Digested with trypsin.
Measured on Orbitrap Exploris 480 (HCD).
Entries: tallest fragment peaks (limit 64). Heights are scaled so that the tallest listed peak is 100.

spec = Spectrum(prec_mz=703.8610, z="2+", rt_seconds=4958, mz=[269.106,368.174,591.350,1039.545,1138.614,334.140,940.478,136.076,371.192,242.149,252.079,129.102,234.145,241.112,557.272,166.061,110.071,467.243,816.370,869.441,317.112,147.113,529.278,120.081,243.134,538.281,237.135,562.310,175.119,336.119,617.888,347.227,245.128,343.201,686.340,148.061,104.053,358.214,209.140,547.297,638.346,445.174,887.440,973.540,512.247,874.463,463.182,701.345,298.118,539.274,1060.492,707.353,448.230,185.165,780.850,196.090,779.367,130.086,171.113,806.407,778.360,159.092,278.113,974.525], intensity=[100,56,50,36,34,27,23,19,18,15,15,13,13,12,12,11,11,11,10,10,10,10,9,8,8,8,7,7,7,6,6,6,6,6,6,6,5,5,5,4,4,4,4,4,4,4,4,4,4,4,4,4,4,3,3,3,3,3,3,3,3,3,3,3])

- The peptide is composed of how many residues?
  12 residues in total.

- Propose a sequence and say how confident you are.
  1) MHVVAYDPFLSK | 99%

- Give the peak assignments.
  104.053 is immonium M, 110.071 is immonium H, 120.081 is immonium F, 129.102 is y1-H2O, 130.086 is y1-NH3, 136.076 is immonium Y, 147.113 is y1, 171.113 is internal VA, 209.140 is internal HV-CO, 234.145 is y2, 237.135 is internal HV, 241.112 is a2, 245.128 is internal PF, 269.106 is b2, 347.227 is y3, 358.214 is internal PFL, 368.174 is b3, 467.243 is b4, 538.281 is b5, 591.350 is y5, 638.346 is y11 2+, 701.345 is b6, 816.370 is b7, 869.441 is y7, 940.478 is y8, 1039.545 is y9, 1060.492 is b9, 1138.614 is y10